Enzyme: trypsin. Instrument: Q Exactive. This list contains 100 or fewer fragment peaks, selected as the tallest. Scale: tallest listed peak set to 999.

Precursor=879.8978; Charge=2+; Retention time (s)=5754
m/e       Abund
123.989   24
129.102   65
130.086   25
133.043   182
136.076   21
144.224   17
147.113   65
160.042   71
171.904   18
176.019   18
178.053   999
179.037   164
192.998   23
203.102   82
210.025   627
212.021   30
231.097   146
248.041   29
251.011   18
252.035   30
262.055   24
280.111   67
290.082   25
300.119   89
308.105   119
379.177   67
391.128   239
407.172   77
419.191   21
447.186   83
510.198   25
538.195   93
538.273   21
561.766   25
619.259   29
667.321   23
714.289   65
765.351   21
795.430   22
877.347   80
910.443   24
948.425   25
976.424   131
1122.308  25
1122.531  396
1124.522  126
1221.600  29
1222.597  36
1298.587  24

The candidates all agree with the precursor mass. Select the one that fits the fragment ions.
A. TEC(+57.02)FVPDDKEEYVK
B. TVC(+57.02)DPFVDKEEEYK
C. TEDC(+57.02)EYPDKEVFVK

Option A: TEC(+57.02)FVPDDKEEYVK.

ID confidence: 0.99
Peaks accounted for:
- y1-H2O, 129.10
- y1-NH3, 130.09
- immonium C(cam), 133.04
- immonium Y, 136.08
- y1, 147.11
- a2, 203.10
- b2, 231.10
- b3, 391.13
- internal C(+57.02)FV, 407.17
- a4, 510.20
- b4, 538.20
- y9^2, 561.77
- b5-H2O, 619.26
- y5, 667.32
- internal PDDKEE, 714.29
- y6, 795.43
- y7, 910.44
- y9, 1122.53
- y10, 1221.60
- y10 13C, 1222.60